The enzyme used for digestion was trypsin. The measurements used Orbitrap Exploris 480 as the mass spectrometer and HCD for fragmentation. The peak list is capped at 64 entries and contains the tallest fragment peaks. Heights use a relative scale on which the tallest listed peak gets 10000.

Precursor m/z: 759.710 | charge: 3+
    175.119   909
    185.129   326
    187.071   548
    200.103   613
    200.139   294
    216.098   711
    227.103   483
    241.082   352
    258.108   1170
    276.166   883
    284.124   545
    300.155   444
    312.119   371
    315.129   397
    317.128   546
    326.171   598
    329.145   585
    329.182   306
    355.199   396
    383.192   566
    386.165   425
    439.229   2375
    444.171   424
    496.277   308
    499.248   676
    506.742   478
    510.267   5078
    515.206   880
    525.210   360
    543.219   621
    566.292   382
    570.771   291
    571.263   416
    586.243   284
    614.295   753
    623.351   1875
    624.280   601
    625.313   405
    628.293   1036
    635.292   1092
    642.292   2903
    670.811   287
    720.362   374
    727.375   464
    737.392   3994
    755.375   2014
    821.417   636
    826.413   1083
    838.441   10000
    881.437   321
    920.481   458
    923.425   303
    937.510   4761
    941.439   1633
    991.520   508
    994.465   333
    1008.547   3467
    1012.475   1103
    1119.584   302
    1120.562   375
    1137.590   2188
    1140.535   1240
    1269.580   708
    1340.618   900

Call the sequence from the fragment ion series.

Converting the precursor at m/z 759.710 (3+) to neutral mass gives 2276.108 Da.

Series: y; read from: C-terminus; start: water plus a proton (19.018):
y1 175.119: +156.101 = R
y2 276.166: +101.047 = T
y3 439.229: +163.063 = Y
y4 510.267: +71.038 = A
y5 623.351: +113.084 = L/I
y6 737.392: +114.041 = N
y7 838.441: +101.049 = T
y8 937.510: +99.069 = V
y9 1008.547: +71.037 = A
y10 1137.590: +129.043 = E
Gap between the last y ion and the whole peptide (MH+): 1139.53 = a gap, left open

b series read N-terminus first; origin at a proton (1.007):
b? 317.128: +316.121 = a gap, left open
b? 543.219: +226.091 = possibly E + P
b? 642.292: +99.073 = V
b? 755.375: +113.083 = L/I
b? 826.413: +71.038 = A
b? 941.439: +115.026 = D
b? 1012.475: +71.036 = A
b? 1140.535: +128.060 = Q
b? 1269.580: +129.045 = E
b? 1340.618: +71.038 = A

So far the sequence reads <gap 316.121><gap 226.091>VLADAQEAVTNLAYTR, with masses in place of the unread parts. Read L as L or I.

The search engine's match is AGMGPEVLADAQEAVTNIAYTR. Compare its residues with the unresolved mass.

316.121: AGMG, 316.121 by calculation
226.091: PE, 226.095 by calculation
The whole peptide comes to 2276.111 Da, against 2276.108 measured.

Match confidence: 99%
Peaks accounted for:
| m/z | ion |
|---|---|
| 838.441 | y7+ |
| 510.267 | y4+ |
| 937.510 | y8+ |
| 737.392 | y6+ |
| 1008.547 | y9+ |
| 642.292 | b7+ |
| 439.229 | y3+ |
| 1137.590 | y10+ |
| 755.375 | b8+ |
| 623.351 | y5+ |
| 941.439 | b10+ |
| 1140.535 | b12+ |
| 258.108 | internal-QE |
| 1012.475 | b11+ |
| 826.413 | b9+ |
| 175.119 | y1+ |
| 1340.618 | b14+ |
| 276.166 | y2+ |
| 614.295 | a7+ |
| 216.098 | internal-TN |
| 1269.580 | b13+ |
| 821.417 | y7-NH3+ |
| 543.219 | b6+ |
| 200.103 | internal-AQ |
| 624.280 | b7-H2O+ |
| 326.171 | internal-PEV |
| 329.145 | internal-AQE |
| 383.192 | internal-GPEV |
| 187.071 | internal-AD |
| 317.128 | b4+ |
| 284.124 | internal-GPE |
| 991.520 | y9-NH3+ |
| 227.103 | internal-PE |
| 920.481 | y8-NH3+ |
| 300.155 | internal-LAD |
| 386.165 | internal-ADAQ |
| 444.171 | internal-DAQE |
| 315.129 | internal-DAQ |
| 1120.562 | y10-NH3+ |
| 720.362 | y6-NH3+ |
| 525.210 | b6-H2O+ |
| 994.465 | b11-H2O+ |
| 185.129 | internal-LA |
| 329.182 | internal-TNI |
| 923.425 | b10-H2O+ |
| 1119.584 | y10-H2O+ |